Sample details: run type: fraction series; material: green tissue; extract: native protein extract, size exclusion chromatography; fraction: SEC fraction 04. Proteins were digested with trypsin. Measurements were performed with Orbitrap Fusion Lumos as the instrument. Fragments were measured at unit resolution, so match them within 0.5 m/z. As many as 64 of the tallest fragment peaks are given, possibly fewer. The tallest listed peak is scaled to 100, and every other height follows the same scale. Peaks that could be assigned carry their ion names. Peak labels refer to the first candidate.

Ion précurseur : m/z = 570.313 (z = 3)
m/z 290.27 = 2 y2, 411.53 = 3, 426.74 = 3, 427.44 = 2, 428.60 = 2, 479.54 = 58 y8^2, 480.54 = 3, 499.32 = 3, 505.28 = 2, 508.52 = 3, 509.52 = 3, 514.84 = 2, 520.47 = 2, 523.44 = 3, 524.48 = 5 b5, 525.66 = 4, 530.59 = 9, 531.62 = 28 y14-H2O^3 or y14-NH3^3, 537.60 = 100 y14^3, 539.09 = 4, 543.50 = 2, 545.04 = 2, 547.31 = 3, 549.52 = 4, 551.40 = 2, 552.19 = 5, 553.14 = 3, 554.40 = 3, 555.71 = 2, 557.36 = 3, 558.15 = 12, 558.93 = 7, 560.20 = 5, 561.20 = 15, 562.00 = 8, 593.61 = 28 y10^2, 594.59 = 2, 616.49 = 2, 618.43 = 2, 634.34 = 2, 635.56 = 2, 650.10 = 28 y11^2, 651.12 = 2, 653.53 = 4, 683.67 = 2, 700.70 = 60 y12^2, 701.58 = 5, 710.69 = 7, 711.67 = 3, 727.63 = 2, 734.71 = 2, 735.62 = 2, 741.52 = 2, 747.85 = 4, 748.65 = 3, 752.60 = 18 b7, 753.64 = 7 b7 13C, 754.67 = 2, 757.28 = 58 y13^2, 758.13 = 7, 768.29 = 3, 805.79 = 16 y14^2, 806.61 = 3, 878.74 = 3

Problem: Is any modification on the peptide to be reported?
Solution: No, none.

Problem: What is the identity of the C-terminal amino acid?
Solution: R, arginine.

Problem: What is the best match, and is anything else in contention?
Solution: VPLTIIDTPSRPEDR
P(correct): 99%
Other contenders: none close

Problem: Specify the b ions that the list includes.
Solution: b5 and b7.

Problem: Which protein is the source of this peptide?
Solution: Mitochondrial Rho GTPase (Miro-2, D8TDD0), residues 55 to 69; number of other genes with the same peptide: 1.